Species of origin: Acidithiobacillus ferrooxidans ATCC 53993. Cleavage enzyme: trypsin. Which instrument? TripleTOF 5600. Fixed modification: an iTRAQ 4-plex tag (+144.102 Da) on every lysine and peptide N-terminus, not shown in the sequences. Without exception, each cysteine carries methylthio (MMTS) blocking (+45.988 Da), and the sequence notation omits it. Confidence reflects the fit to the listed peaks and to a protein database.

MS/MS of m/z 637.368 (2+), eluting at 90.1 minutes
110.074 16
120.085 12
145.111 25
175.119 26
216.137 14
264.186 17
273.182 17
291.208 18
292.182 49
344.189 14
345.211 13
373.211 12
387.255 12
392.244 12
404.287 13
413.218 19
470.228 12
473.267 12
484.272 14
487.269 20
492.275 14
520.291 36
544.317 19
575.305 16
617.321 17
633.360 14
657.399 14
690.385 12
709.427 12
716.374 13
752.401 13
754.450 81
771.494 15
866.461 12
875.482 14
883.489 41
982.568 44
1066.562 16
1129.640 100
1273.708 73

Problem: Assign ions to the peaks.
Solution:
- y1 +R, 175.119
- y5, 544.317
- y6 +L, 657.399
- y7 +P, 754.450
- y8 +E, 883.489
- y9 +V, 982.568
- b1 +F, 292.182
- b3 +VE, 520.291
- y8-NH3, 866.461
- a1, 264.186
- cleaved tag, 145.111

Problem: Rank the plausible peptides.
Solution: FVEPLAQAVR (0.99)